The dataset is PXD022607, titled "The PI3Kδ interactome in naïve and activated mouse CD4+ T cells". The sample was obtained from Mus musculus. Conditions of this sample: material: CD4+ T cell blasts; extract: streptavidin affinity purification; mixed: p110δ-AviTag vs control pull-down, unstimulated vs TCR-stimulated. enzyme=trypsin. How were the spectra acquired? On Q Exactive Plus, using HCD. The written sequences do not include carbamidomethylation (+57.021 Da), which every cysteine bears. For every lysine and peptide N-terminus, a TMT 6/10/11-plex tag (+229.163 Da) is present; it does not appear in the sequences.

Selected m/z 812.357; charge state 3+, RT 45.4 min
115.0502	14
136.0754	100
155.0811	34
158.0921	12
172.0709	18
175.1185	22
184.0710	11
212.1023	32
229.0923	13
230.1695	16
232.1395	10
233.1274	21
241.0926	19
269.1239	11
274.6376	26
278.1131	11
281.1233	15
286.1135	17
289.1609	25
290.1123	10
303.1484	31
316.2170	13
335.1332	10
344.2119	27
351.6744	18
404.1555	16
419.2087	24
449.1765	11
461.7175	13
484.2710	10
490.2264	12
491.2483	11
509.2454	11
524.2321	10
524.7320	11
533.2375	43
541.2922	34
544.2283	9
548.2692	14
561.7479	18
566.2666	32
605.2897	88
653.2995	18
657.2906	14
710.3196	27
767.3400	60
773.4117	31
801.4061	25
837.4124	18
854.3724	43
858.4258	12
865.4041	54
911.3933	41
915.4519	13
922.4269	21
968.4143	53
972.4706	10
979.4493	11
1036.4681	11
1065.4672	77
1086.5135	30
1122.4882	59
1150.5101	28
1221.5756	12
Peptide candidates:
1. NM[Oxidation]GGPYGGGNYGPGGSGGSGGYGGR (99%)
Elemental formula: C98[13C]4H148N31[15N]O36S; Calculated mass: 2434.0559 Da; Source protein: Heterogeneous nuclear ribonucleoproteins A2/B1 (Hnrnpa2b1, O88569); Protein positions: 326-350; Taxon: Mus musculus; Stretches of unproven order: P5-Y6, G21-Y22
Matched peaks: int(GG) at 115.0502, Imm-Y at 136.0754, int(GP) at 155.0811, y1-NH3 at 158.0921, int(GN) at 172.0709, y1 at 175.1185, int(GGP) at 212.1023, int(GGN) at 229.0923, cleaved tag at 230.1695, y2 at 232.1395, int(GPGG) at 269.1239, int(NY) at 278.1131, int(GGGN) at 286.1135, y3 at 289.1609, a1 at 316.2170, int(GNY) at 335.1332, b1 at 344.2119, b3-CH4SO at 484.2710, b2 at 491.2483, y5 at 509.2454, y13-H2O 2+ at 524.2321, y13-H2O 2+ isotope at 524.7320, y13 2+ at 533.2375, b4-CH4SO at 541.2922, b3 at 548.2692, y14 2+ at 561.7479, y6 at 566.2666, b4 at 605.2897, y7 at 653.2995, y8 at 710.3196, y9 at 767.3400, b6-CH4SO at 801.4061, a6 at 837.4124, y10 at 854.3724, b7-CH4SO at 858.4258, b6 at 865.4041, y11 at 911.3933, b8-CH4SO at 915.4519, b7 at 922.4269, y12 at 968.4143, b9-CH4SO at 972.4706, b8 at 979.4493, b9 at 1036.4681, y13 at 1065.4672, b10-CH4SO at 1086.5135, y14 at 1122.4882, b10 at 1150.5101